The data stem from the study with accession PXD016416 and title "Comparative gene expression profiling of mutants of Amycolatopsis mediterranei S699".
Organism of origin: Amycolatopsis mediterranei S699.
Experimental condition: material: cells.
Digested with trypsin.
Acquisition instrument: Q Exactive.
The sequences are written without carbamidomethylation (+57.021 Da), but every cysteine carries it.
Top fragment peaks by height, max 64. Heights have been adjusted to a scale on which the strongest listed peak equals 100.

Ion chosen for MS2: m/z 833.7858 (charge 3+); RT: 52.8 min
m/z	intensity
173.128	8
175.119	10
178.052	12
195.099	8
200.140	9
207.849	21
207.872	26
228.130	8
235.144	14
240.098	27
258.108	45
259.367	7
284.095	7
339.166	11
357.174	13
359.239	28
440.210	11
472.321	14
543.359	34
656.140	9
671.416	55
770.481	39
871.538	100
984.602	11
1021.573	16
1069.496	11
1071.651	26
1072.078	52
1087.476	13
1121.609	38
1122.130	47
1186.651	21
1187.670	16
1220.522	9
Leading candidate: EQVTATDRGEILDSITVQALLAR
Conf.: 0.99
Modified residues: none | Error: +0.6 ppm | Matched intensity: 74% | Bond coverage: 14 of 22 | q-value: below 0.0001 | Observed mass: 2498.336 Da | Order not shown by the fragments: E1-Q2, A5-E10, L21-A22
Identified fragments:
ion	m/z
y1	175.119
b2-H2O	240.098
b2	258.108
b3-H2O	339.166
b3	357.174
y3	359.239
b4-H2O	440.210
y4	472.321
y5	543.359
y6	671.416
y7	770.481
y8	871.538
y9	984.602
y19++	1021.573
b10-H2O	1069.496
y10	1071.651
y20++	1072.078
b10	1087.476
y21++	1121.609
y11	1186.651